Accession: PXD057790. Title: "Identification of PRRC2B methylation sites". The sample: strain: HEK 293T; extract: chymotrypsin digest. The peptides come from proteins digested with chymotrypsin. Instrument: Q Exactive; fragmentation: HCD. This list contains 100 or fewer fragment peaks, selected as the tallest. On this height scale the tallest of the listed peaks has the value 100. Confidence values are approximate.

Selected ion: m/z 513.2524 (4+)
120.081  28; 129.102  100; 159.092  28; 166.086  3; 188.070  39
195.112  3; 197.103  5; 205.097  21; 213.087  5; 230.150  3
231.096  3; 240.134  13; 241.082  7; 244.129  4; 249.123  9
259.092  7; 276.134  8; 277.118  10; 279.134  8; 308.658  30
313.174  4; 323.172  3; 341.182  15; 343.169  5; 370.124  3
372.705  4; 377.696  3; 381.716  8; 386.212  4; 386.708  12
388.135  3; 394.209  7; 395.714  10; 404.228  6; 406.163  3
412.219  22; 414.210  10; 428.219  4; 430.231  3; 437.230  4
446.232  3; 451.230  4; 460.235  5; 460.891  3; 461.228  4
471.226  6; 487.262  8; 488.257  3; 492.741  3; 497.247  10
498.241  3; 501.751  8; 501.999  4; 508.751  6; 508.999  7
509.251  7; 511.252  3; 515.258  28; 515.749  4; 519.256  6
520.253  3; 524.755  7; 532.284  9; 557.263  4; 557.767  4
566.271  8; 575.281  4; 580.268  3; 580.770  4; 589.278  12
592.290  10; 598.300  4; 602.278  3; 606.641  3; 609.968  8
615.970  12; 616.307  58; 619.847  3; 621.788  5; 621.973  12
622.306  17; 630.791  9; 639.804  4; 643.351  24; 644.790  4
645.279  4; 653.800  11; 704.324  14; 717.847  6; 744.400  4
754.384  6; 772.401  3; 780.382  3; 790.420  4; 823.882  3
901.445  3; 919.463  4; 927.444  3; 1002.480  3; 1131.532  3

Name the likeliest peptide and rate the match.
GREATKFEEEEKPDKAW
Conf.: 99%

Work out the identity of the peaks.
616.307 [y5], 308.658 [y5^2+], 120.081 [F immonium], 515.258 [b5], 159.092 [W immonium], 643.351 [b6], 412.219 [internal-PDKA], 205.097 [y1], 341.182 [internal-KPD], 704.324 [y11^2+], 615.970 [b16^3+], 386.708 [b7-H2O^2+], 589.278 [b10^2+], 653.800 [b11^2+], 497.247 [b5-H2O], 414.210 [b4], 592.290 [b15^3+], 277.118 [internal-FE], 395.714 [b7^2+], 249.123 [internal-FE-CO], 630.791 [y10^2+], 487.262 [a5], 276.134 [y2], 566.271 [y9^2+], 501.751 [y8^2+], 509.251 [precursor-NH3^4+ isotope], 259.092 [internal-EE], 508.999 [precursor-NH3^4+], 524.755 [b9^2+], 241.082 [internal-EE-H2O], 717.847 [b12^2+], 404.228 [y3], 508.751 [precursor-H2O^4+], 519.256 [y4], 621.788 [y10-H2O^2+], 460.235 [b8^2+], 213.087 [internal-PD], 343.169 [b3], 197.103 [b2-NH3], 437.230 [y7^2+], 744.400 [y6], 428.219 [y7-H2O^2+], 644.790 [b11-H2O^2+], 557.767 [y9-H2O^2+ isotope], 515.749 [b9-H2O^2+], 244.129 [internal-DK], 372.705 [y6^2+], 598.300 [y5-H2O], 580.770 [b10-H2O^2+ isotope], 386.212 [a4], 645.279 [b11-NH3^2+], 451.230 [b8-H2O^2+], 919.463 [b8], 557.263 [y9-H2O^2+], 790.420 [b7], 313.174 [b6-H2O^2+], 406.163 [internal-FEE], 511.252 [b13^3+], 580.268 [b10-H2O^2+], 388.135 [internal-EEE], 231.096 [internal-EE-CO], 492.741 [y8-H2O^2+], 430.231 [internal-EATK], 1002.480 [y8], 230.150 [internal-TK], 370.124 [internal-EEE-H2O], 901.445 [b8-H2O], 1131.532 [y9], 823.882 [b14^2+]

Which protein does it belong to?
Protein PRRC2B (PRRC2B, Q5JSZ5), residues 1014 to 1030.

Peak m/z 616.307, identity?
Ion y5 is the peak at m/z 616.307: the last 5 residues (PDKAW), charge 1+.